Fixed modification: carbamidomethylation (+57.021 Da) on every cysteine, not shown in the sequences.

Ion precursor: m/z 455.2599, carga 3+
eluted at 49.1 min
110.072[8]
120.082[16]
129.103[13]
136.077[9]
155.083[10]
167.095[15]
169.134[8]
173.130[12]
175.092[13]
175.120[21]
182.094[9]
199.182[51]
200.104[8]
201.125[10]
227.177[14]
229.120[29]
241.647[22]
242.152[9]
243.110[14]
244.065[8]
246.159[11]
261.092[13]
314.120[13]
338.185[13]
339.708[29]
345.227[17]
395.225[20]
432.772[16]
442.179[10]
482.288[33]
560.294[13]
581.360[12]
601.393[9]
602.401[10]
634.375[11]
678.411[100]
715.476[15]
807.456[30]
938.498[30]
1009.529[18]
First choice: LLQAMEPVHVAR [secure, 99%]
Modified residues: none | Theoretical neutral mass: 1362.7442 Da | Mass error: +10.0 ppm | Explained intensity: 63% | Backbone bonds with an ion: 10 of 11 | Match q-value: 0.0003 | Species: Homo sapiens | Observed mass: 1362.758 Da
Explained peaks:
110.072[8] "H immonium"
120.082[16] "?"
129.103[13] "?"
136.077[9] "?"
155.083[10] "?"
167.095[15] "?"
169.134[8] "?"
173.130[12] "?"
175.092[13] "?"
175.120[21] "y1"
182.094[9] "?"
199.182[51] "a2"
200.104[8] "int QA"
201.125[10] "?"
227.177[14] "b2"
229.120[29] "?"
241.647[22] "y4^2"
242.152[9] "int LQ"
243.110[14] "?"
244.065[8] "?"
246.159[11] "y2"
261.092[13] "int ME"
314.120[13] "?"
338.185[13] "?"
339.708[29] "y6^2"
345.227[17] "y3"
395.225[20] "y7-18^2"
432.772[16] "?"
442.179[10] "?"
482.288[33] "y4"
560.294[13] "y10-18^2"
581.360[12] "y5"
601.393[9] "?"
602.401[10] "?"
634.375[11] "?"
678.411[100] "y6"
715.476[15] "?"
807.456[30] "y7"
938.498[30] "y8"
1009.529[18] "y9"

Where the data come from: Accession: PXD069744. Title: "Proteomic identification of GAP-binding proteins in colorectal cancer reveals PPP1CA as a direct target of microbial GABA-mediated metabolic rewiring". Source species: Homo sapiens. Experimental condition: strain: RKO; material: cell lysate; health: colorectal cancer; treatment: vehicle (DMSO). Cleaved with trypsin. Data were collected with HCD fragmentation on Orbitrap Fusion Lumos.